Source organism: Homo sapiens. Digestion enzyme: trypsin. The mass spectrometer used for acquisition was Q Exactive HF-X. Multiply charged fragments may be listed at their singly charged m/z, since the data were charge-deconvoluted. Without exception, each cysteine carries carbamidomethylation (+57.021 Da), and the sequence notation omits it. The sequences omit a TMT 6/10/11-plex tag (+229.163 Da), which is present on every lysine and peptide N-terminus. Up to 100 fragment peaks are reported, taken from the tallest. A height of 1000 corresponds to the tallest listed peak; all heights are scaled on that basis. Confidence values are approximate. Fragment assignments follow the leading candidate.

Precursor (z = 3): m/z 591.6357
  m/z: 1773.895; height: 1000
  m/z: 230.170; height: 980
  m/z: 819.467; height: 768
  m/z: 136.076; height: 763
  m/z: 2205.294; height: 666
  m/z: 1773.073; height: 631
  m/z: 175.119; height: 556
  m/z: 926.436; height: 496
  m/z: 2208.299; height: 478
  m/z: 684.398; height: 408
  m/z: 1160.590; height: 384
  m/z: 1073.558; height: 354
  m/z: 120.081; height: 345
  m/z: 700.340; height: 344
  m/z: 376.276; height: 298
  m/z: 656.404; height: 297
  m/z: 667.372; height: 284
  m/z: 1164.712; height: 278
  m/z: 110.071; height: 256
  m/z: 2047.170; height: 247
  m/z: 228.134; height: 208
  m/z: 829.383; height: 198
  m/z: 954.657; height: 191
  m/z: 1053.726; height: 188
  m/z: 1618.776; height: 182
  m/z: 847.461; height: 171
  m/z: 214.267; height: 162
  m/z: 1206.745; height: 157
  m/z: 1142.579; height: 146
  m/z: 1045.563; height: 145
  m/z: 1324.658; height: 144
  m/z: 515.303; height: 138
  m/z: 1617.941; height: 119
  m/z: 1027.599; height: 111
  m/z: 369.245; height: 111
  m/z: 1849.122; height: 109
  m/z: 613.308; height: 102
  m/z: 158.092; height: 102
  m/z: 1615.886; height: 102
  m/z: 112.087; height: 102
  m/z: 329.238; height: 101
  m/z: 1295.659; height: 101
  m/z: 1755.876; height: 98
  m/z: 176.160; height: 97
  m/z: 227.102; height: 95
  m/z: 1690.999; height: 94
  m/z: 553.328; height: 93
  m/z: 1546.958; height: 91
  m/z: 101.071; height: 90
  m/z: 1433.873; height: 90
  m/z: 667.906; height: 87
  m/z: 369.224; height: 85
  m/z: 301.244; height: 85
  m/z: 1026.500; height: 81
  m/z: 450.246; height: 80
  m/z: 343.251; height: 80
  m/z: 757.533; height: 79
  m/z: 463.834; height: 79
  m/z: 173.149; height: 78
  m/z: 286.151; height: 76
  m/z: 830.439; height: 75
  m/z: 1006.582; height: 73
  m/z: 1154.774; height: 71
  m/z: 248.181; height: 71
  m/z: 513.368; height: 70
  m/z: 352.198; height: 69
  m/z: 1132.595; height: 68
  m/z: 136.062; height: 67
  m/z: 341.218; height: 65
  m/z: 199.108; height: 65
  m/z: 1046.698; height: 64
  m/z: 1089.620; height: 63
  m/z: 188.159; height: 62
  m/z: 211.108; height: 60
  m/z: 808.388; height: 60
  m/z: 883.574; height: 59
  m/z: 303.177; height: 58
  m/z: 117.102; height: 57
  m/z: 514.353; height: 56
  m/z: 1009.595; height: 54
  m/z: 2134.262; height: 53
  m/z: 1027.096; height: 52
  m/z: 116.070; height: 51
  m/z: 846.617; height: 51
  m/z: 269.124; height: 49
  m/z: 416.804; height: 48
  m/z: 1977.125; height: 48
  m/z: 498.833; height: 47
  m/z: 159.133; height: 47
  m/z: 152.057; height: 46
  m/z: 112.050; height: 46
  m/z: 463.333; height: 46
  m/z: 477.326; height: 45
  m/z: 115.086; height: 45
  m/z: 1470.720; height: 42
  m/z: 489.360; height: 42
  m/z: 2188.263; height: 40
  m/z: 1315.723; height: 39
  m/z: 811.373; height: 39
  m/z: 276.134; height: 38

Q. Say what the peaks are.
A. 101.071 -> Q immonium, 112.087 -> R-17 immonium, 120.081 -> F immonium, 136.076 -> Y immonium, 158.092 -> y1-17, 175.119 -> y1, 230.170 -> whole tag, 286.151 -> y2-17, 303.177 -> y2, 450.246 -> y3, 553.328 -> b3-17, 613.308 -> y4, 656.404 -> a4, 667.372 -> b4-17, 684.398 -> b4, 700.340 -> y5, 811.373 -> y6-18, 819.467 -> a5, 829.383 -> y6, 830.439 -> b5-17, 847.461 -> b5, 926.436 -> y7, 1045.563 -> a7, 1073.558 -> b7, 1132.595 -> a8, 1142.579 -> b8-18, 1160.590 -> b8, 1470.720 -> b10

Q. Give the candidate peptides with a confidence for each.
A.
#1 RPSNYPESYFQR, probability 99%